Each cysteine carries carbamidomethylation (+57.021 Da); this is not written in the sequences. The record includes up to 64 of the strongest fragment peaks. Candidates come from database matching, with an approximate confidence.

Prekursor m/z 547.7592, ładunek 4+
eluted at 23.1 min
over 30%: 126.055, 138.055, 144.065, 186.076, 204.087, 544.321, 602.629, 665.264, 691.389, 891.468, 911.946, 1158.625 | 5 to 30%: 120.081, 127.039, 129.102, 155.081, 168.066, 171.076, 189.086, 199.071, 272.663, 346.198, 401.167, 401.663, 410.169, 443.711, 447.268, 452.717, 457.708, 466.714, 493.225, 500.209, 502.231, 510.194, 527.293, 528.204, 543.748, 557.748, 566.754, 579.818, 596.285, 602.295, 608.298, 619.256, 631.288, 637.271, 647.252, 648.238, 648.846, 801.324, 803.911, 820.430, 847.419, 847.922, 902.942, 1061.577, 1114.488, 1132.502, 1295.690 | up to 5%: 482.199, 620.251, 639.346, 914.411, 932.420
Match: ESSSHHPGIAEFPSRGK, carrying O-linked sugar of composition HexNAc1Hex1 (+365.132 Da) at an undetermined site
Certainty: high
Not ruled out: none found
Precursor neutral mass: 2187.008 Da
Identified fragments: 120.081 (imm. F) | 129.102 (y(1)-18) | 138.055 (HexNAc fragment oxonium) | 144.065 (HexNAc fragment oxonium) | 155.081 (int(PG)) | 168.066 (HexNAc-2H2O oxonium) | 186.076 (HexNAc-H2O oxonium) | 189.086 (a(2)) | 199.071 (b(2)-18) | 204.087 (HexNAc oxonium) | 272.663 (y(5)^2+) | 346.198 (y(6)^2+) | 401.167 (b(8)-18^2+) | 410.169 (b(8)^2+) | 447.268 (y(4)) | 457.708 (b(9)-18^2+) | 466.714 (b(9)^2+) | 493.225 (b(10)-18^2+) | 500.209 (a(5)) | 502.231 (b(10)^2+) | 510.194 (b(5)-18) | 527.293 (y(5)-17) | 528.204 (b(5)) | 544.321 (y(5)) | 557.748 (b(11)-18^2+) | 566.754 (b(11)^2+) | 579.818 (y(11)^2+) | 608.298 (Y0^3+) | 631.288 (b(12)-18^2+) | 637.271 (a(6)) | 639.346 (y(12)-18^2+) | 647.252 (b(6)-18) | 665.264 (b(6)) | 691.389 (y(6)) | 801.324 (b(8)-18) | 803.911 (y(15)^2+) | 820.430 (y(7)) | 847.419 (y(16)^2+) | 847.922 (y(16)^2+ 13C) | 891.468 (y(8)) | 911.946 (Y0^2+) | 914.411 (b(9)-18) | 932.420 (b(9)) | 1061.577 (y(10)) | 1114.488 (b(11)-18) | 1132.502 (b(11)) | 1158.625 (y(11)) | 1295.690 (y(12))

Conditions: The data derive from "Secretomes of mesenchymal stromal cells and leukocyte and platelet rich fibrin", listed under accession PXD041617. The sample was prepared from Homo sapiens. Sample details: material: L-PRF conditioned medium; extract: conditioned medium, 3 kDa ultrafiltration. enzyme=trypsin. Instrument and fragmentation method: LTQ Orbitrap Elite, HCD.